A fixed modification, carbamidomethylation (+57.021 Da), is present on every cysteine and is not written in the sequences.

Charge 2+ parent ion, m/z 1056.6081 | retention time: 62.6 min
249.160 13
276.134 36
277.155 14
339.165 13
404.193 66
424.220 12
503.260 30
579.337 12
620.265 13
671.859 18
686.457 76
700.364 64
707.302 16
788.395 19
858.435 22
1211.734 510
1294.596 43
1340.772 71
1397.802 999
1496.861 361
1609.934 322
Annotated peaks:
686.457  y(6)
1211.734  y(11)
1340.772  y(12) +E
1397.802  y(13) +G
1496.861  y(14) +V
1609.934  y(15) +L
276.134  b(2) +FQ
404.193  b(3) +Q
503.260  b(4) +V
Proposed peptide: FQQVLVGEPTVLDTIAILR (0.90)
Modified residues: none
Molecular formula: C97H162N24O28
Theoretical neutral mass: 2111.1990 Da
Share of listed intensity explained: 90%
Precursor neutral mass: 2111.202 Da

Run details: Taxon: Polytomella sp. SAG 198.80. Conditions of this sample: strain: SAG 198.80; material: cells; medium: HAP medium with acetate (1 gC/L); time: exponential growth phase. The digesting enzyme was trypsin. The peptides were measured on Q Exactive HF.